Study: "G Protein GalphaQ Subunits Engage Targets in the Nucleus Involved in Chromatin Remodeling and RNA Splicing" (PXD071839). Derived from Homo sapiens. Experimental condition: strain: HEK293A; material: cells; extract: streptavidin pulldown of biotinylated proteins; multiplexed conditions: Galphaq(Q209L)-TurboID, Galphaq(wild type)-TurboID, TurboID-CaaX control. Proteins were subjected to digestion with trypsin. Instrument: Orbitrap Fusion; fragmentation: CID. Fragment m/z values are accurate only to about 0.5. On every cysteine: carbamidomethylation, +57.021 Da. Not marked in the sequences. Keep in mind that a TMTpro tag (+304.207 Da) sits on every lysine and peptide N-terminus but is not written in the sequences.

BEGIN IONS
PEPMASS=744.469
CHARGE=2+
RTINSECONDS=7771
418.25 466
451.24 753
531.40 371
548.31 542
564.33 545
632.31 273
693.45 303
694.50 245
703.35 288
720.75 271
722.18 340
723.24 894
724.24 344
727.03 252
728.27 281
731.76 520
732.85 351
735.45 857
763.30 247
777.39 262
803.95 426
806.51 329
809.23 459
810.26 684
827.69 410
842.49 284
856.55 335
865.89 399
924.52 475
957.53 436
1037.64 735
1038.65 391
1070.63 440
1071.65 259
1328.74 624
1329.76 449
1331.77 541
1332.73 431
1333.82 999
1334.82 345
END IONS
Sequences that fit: {"LLTYELK": 0.99}
Molecular formula: C58[13C]14H120N10[15N]4O18 | Theoretical neutral mass: 1486.9256 Da | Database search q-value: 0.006 | Precursor neutral mass: 1486.923 Da | Order taken from the database: none
Annotated peaks:
- b_1, 418.25
- y_1, 451.24
- b_2, 531.40
- y_2, 564.33
- b_3, 632.31
- y_3, 693.45
- prec-H2O^2+, 735.45
- b_4-H2O, 777.39
- y_4, 856.55
- b_5, 924.52
- y_5, 957.53
- b_6, 1037.64
- b_6 13C, 1038.65
- y_6, 1070.63
- y_6 13C, 1071.65